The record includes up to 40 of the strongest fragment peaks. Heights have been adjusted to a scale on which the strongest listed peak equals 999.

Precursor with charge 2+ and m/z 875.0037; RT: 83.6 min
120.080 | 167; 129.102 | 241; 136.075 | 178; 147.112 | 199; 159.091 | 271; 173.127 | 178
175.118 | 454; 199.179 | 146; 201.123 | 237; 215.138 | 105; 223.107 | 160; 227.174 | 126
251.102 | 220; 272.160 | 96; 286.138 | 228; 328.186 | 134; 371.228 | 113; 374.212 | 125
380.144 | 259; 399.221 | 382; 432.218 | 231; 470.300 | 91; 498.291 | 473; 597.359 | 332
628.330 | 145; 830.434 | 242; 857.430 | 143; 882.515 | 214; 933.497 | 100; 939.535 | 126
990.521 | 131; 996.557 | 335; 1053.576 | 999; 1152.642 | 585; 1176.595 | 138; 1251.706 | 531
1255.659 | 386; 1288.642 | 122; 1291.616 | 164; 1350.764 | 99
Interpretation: AVDLVVVGGGPAGLAVAQR
Confidence in the match: 99%
Modified residues: none; Elemental formula: C77H133N23O23; Error: -0.9 ppm; Explained intensity: 53%; Backbone bonds with an ion: 10 of 18; Protein match: lycopene beta-cyclase (AXG93_517s1030, A0A176VI81); Location: 112-130; Observed mass: 1747.993 Da
Peaks accounted for:
* 175.118 = y1+
* 286.138 = b3+
* 328.186 = int(VDL)
* 371.228 = a4+
* 374.212 = y3+
* 399.221 = b4+
* 498.291 = b5+
* 597.359 = b6+
* 882.515 = y9+
* 939.535 = y10+
* 996.557 = y11+
* 1053.576 = y12+
* 1152.642 = y13+
* 1251.706 = y14+
* 1350.764 = y15+

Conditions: The sample was prepared from Marchantia polymorpha. Conditions of this sample: run type: fraction series; material: thallus with rhizoids; pooled conditions: Tak-1, Tak-2, Mpfer-1, Mpmri-1; extract: strong cation exchange fractionation; fraction: SCX fraction 7. Protein cleavage by trypsin. For these measurements the instrument was Q Exactive Plus and fragmentation was done by HCD.